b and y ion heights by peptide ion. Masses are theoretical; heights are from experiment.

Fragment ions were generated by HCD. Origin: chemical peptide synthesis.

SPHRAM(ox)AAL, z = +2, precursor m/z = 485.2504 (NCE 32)
882.46 [5] [y8]
838.40 [17] [b8]
785.41 [50] [y7]
767.36 [26] [b7]
696.32 [16] [b6]
648.35 [24] [y6]
549.29 [11] [b5]
478.25 [12] [b4]
441.73 [25] [y8^2+]
419.70 [61] [b8^2+]
393.21 [62] [y7^2+]
384.18 [100] [b7^2+]
348.67 [95] [b6^2+]
322.15 [9] [b3]
203.14 [27] [y2]
185.09 [38] [b2]
132.10 [40] [y1]

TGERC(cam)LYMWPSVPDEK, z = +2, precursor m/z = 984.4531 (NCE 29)
1692.75 [8] [b14]
1480.67 [47] [b12]
1381.60 [10] [b11]
1197.52 [54] [b9]
1011.44 [20] [b8]
957.47 [8] [y8]
880.40 [7] [b7]
840.90 [3] [y13^2+]
771.39 [41] [y7]
674.34 [5] [y6]
647.79 [2] [b10^2+]
599.26 [3] [b9^2+]
587.30 [7] [y5]
488.24 [100] [y4]
276.16 [29] [y2]
147.11 [3] [y1]

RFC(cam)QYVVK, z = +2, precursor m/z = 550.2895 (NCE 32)
953.47 [50] [b7]
943.47 [2] [y7]
854.40 [100] [b6]
796.40 [1] [y6]
755.33 [80] [b5]
592.27 [70] [b4]
508.31 [3] [y4]
464.21 [6] [b3]
427.70 [7] [b6^2+]
378.17 [28] [b5^2+]
345.25 [7] [y3]
304.18 [2] [b2]
296.64 [14] [b4^2+]
246.18 [68] [y2]
147.11 [84] [y1]

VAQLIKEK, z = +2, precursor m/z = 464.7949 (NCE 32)
829.51 [73] [y7]
782.48 [5] [b7]
758.48 [63] [y6]
630.42 [100] [y5]
525.34 [4] [b5]
517.33 [65] [y4]
415.26 [71] [y7^2+]
412.26 [13] [b4]
404.25 [61] [y3]
379.74 [26] [y6^2+]
315.71 [1] [y5^2+]
299.17 [50] [b3]
276.16 [25] [y2]
259.17 [1] [y4^2+]
171.11 [65] [b2]
147.11 [18] [y1]

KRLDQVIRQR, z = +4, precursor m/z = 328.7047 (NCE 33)
572.36 [8] [y4]
514.30 [36] [y8^2+]
513.31 [19] [b4]
459.28 [4] [y3]
457.76 [34] [y7^2+]
400.25 [79] [y6^2+]
395.24 [58] [y9^3+]
370.72 [4] [b6^2+]
336.22 [63] [y5^2+]
303.18 [49] [y2]
286.68 [73] [y4^2+]
285.20 [4] [b2]
257.16 [5] [b4^2+]
230.14 [12] [y3^2+]
175.12 [100] [y1]

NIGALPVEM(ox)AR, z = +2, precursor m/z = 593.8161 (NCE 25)
959.50 [74] [y9]
902.48 [8] [y8]
831.44 [19] [y7]
718.36 [100] [y6]
621.30 [2] [y5]
536.79 [2] [y10^2+]
522.23 [2] [y4]
469.28 [17] [b5]
416.22 [4] [y7^2+]
359.68 [7] [y6^2+]
356.19 [34] [b4]
285.16 [11] [b3]
228.13 [29] [b2]

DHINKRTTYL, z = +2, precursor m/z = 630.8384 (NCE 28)
1008.58 [36] [y8]
966.51 [3] [b8]
895.50 [40] [y7]
781.46 [8] [y6]
764.42 [5] [b6]
653.36 [8] [y5]
608.32 [3] [b5]
573.32 [100] [y9^2+]
565.29 [34] [b9^2+]
504.80 [3] [y8^2+]
483.76 [12] [b8^2+]
480.22 [4] [b4]
366.18 [24] [b3]
295.17 [5] [y2]
253.09 [63] [b2]
132.10 [1] [y1]

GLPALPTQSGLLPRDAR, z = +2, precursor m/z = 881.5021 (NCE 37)
1516.85 [26] [b15]
1310.72 [31] [y12]
796.45 [39] [y15^2+]
712.40 [7] [y13^2+]
655.86 [24] [y12^2+]
614.34 [6] [y5]
452.29 [6] [b5]
361.18 [7] [y3]
339.20 [39] [b4]
268.17 [40] [b3]
246.16 [100] [y2]
175.12 [23] [y1]
171.11 [6] [b2]

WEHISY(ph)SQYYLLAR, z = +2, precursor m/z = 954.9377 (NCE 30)
1456.69 [36] [y11]
1343.60 [90] [y10]
1256.57 [22] [y9]
1013.54 [19] [y8]
926.51 [6] [y7]
896.33 [6] [b6]
861.90 [4] [y13^2+]
798.45 [4] [y6]
797.38 [100] [y12^2+]
635.39 [6] [y5]
566.27 [16] [b4]
472.32 [6] [y4]
453.19 [60] [b3]
359.24 [12] [y3]
246.16 [3] [y2]
175.12 [14] [y1]

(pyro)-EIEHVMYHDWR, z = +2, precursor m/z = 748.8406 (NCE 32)
1143.52 [3] [y8]
1136.48 [17] [b9]
1021.46 [3] [b8]
1006.46 [23] [y7]
907.39 [44] [y6]
884.40 [6] [b7]
776.35 [20] [y5]
721.33 [16] [b6]
693.32 [1] [y10^2+]
636.78 [2] [y9^2+]
613.28 [13] [y4]
590.29 [31] [b5]
572.26 [11] [y8^2+]
568.75 [1] [b9^2+]
491.22 [54] [b4]
476.23 [5] [y3]
361.20 [100] [y2]
225.12 [1] [b2]
175.12 [10] [y1]

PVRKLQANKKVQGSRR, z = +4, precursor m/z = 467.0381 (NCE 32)
590.03 [100] [y15^3+]
572.34 [100] [y10^2+]
564.34 [50] [b15^3+]
557.01 [100] [y14^3+]
536.82 [75] [y9^2+]
479.80 [50] [y8^2+]
415.75 [75] [y7^2+]
353.23 [25] [b3]
175.12 [50] [y1]